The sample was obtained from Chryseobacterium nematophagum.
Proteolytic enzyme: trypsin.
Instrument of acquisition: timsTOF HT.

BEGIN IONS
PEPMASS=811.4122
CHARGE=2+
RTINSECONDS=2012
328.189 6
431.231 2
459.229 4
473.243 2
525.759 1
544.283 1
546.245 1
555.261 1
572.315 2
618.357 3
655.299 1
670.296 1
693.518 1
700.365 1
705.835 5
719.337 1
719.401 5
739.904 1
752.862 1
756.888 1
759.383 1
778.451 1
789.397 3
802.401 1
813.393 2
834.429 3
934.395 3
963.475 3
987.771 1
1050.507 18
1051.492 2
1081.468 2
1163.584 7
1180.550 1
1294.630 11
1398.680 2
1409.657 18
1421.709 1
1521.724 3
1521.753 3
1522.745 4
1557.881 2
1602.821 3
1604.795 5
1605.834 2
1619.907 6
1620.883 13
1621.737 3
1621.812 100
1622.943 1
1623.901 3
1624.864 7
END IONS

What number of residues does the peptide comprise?
Its length is 14 residues.

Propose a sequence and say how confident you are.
{"VIDMISEDTSLRDK": "99%"}

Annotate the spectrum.
328.189 b3, 431.231 a4, 459.229 b4, 473.243 y8-H2O++, 525.759 y9++, 572.315 b5, 618.357 y5, 719.401 y6, 752.862 y13-H2O++, 802.401 precursor-H2O++, 834.429 y7, 963.475 y8, 1050.507 y9, 1163.584 y10, 1294.630 y11, 1409.657 y12, 1522.745 y13, 1621.812 precursor

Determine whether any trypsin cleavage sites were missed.
1 found, after R12.

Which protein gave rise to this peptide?
2-amino-3-ketobutyrate coenzyme A ligase (kbl, A0A3M7L751), residues 288 to 301.